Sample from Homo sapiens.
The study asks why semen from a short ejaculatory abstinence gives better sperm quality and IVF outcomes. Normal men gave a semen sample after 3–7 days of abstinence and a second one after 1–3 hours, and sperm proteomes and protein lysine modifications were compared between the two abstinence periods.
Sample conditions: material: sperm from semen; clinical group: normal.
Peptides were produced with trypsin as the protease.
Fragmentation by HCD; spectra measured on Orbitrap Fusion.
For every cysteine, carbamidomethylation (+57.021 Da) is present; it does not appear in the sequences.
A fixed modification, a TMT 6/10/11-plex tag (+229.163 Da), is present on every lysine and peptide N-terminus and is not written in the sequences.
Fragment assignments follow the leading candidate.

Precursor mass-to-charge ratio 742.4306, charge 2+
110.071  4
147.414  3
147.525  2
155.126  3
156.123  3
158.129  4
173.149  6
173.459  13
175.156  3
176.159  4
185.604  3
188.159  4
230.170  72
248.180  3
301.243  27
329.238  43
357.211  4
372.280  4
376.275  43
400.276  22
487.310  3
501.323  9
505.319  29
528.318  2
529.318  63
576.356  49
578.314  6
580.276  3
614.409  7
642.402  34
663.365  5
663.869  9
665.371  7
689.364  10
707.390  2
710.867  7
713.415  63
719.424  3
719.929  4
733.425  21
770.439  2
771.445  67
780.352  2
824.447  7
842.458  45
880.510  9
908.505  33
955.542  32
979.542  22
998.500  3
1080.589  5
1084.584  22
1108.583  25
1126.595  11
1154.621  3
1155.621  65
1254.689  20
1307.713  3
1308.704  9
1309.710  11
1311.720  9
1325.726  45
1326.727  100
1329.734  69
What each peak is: 376.28 -> y1 +K | 505.32 -> y2 +E | 576.36 -> y3 +A | 713.42 -> y4 +H | 357.21 -> y4 2+ | 842.46 -> y5 +E | 955.54 -> y6 +I | 1084.58 -> y7 +E | 1155.62 -> y8 +A | 578.31 -> y8 2+ | 329.24 -> b1 +V | 400.28 -> b2 +A | 529.32 -> b3 +E | 642.40 -> b4 +I | 771.45 -> b5 +E | 908.51 -> b6 +H | 979.54 -> b7 +A | 1108.58 -> b8 +E | 487.31 -> y2-H2O | 824.45 -> y5-H2O | 301.24 -> a1 | 372.28 -> a2 | 501.32 -> a3 | 614.41 -> a4 | 880.51 -> a6 | 1080.59 -> a8 | 733.43 -> prec-H2O 2+ | 110.07 -> imm(H) | 230.17 -> cleaved tag
First choice: VAEIEHAEK [99%]
Modifications: only the fixed ones | Error: +1.3 ppm | Explained intensity: 68% | Protein: T-complex protein 1 subunit beta (CCT2, P78371) | Location: 264-272 | Species: Homo sapiens